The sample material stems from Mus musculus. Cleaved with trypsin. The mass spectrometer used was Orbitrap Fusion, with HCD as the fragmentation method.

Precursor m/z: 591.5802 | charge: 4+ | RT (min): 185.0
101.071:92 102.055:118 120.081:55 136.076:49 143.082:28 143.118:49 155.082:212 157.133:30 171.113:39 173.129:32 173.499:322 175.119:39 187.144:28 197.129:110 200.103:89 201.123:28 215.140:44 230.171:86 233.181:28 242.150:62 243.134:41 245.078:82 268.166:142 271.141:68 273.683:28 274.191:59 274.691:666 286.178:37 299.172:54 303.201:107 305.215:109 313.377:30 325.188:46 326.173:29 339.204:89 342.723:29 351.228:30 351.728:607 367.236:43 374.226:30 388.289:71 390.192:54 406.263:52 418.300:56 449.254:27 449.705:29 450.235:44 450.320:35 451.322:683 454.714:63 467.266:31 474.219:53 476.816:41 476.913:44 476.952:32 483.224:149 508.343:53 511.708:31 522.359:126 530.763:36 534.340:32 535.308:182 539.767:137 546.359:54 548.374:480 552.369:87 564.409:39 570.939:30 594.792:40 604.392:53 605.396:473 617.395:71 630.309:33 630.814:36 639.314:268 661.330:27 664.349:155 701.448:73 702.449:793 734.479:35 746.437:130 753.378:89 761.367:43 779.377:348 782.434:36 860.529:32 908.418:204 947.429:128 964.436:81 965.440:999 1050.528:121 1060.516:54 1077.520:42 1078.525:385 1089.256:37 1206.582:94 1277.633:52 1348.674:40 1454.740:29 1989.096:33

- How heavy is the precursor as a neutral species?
  Subtract 1.00728 from the m/z and multiply the result by 4: 2362.292 Da.

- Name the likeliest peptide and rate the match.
  (+304.21)-TEEDEGLQAALTVPGPK(+304.21)
Estimated confidence: 99%
Alternative assignments: none found

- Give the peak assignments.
  965.440 [b6]; 702.449 [y4]; 451.322 [y1]; 274.691 [y2 2+]; 351.728 [y4 2+]; 548.374 [y2]; 605.396 [y3]; 1078.525 [b7]; 779.377 [b4]; 155.082 [internal-PG]; 908.418 [b5]; 535.308 [b2]; 664.349 [b3]; 268.166 [internal-ALT-H2O]; 947.429 [b6-H2O]; 1050.528 [a7]; 102.055 [Imm-E]; 197.129 [internal-VP]; 305.215 [whole tag]; 303.201 [y3 2+]; 1206.582 [b8]; 101.071 [Imm-Q]; 200.103 [internal-QA]; 245.078 [internal-ED]; 271.141 [internal-QAA]; 242.150 [internal-LQ]; 299.172 [internal-GLQ]; 1060.516 [b7-H2O]; 406.263 [b1]; 1277.633 [b9]; 143.118 [internal-GL-CO]; 215.140 [internal-LT]; 761.367 [b4-H2O]; 171.113 [internal-GL]; 286.178 [internal-ALT]; 173.129 [internal-TV-CO]; 143.082 [internal-AA]; 201.123 [internal-TV]; 187.144 [internal-LT-CO]